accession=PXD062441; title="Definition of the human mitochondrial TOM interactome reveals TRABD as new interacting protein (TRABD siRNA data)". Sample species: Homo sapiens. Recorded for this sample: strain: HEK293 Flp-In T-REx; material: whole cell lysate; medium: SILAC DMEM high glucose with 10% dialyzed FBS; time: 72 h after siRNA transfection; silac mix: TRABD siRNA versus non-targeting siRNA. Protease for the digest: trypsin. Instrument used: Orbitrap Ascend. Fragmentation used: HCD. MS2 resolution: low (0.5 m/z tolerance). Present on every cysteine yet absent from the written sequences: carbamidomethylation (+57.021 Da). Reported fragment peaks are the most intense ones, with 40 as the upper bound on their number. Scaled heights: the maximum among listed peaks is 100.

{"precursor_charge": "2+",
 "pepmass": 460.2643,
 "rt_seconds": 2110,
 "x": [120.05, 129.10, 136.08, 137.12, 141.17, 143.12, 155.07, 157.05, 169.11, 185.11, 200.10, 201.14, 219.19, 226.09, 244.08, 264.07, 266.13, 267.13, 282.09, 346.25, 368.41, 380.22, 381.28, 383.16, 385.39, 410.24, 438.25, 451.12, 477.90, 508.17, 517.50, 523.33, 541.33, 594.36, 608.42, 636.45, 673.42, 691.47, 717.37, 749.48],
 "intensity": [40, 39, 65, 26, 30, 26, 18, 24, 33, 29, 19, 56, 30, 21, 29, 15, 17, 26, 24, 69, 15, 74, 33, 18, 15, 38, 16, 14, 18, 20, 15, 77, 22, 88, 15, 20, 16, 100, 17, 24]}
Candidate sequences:
* ATATPVPPR(+10), 0.98
Modified residues: a heavy SILAC label on R9; Elemental formula: C34[13C]6H68N8[15N]4O12; Mass error: -2.4 ppm; Share of listed intensity explained: 21%; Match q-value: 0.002; Protein match: Lamin-B1 (LMNB1, P20700); Location: 2-10; Taxon: Homo sapiens; Neutral mass: 918.514 Da; Order not shown by the fragments: A1-A3, T4-V6
Matched peaks: 155.07 -> b2-H2O+ | 185.11 -> y1+ | 226.09 -> b3-H2O+ | 244.08 -> b3+ | 264.07 -> y2-H2O+ | 282.09 -> y2+ | 451.12 -> parent-H2O++ | 523.33 -> b6-H2O+ | 541.33 -> b6+ | 717.37 -> b8-H2O+